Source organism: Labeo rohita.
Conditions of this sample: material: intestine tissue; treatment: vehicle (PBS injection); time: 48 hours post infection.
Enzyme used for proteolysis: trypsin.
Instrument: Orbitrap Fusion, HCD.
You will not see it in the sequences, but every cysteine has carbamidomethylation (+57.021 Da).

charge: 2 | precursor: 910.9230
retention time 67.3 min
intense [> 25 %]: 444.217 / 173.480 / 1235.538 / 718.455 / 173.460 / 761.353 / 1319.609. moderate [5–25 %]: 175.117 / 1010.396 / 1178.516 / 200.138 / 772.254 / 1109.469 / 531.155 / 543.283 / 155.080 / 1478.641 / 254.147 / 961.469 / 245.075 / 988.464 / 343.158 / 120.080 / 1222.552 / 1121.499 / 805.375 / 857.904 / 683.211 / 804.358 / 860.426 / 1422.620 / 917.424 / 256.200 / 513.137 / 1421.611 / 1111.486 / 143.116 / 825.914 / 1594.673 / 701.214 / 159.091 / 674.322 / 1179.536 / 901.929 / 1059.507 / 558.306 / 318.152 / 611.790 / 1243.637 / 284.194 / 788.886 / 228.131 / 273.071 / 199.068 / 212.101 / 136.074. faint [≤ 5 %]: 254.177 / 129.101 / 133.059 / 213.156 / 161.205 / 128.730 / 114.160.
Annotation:
175.117 → y1 +R
444.217 → y4 +PGD
543.283 → y5 +V
674.322 → y6 +M
761.353 → y7 +S
860.426 → y8 +V
961.469 → y9 +T
1121.499 → y10 +C
1178.516 → y11 +G
1235.538 → y12 +G
1421.611 → y13 +W
1478.641 → y14 +G
254.147 → b3-H2O
159.091 → immonium W
1422.620 → y13 13C
Assignment: LTGAGWGGCTVSMVPGDR
Confidence: 99%
Could also be: none
PTMs: only the fixed ones; Formula: C76H121N23O25S2; Cleavages seen: 12 of 17; Neutral mass: 1819.831 Da; Order not shown by the fragments: L1-A4, P15-D17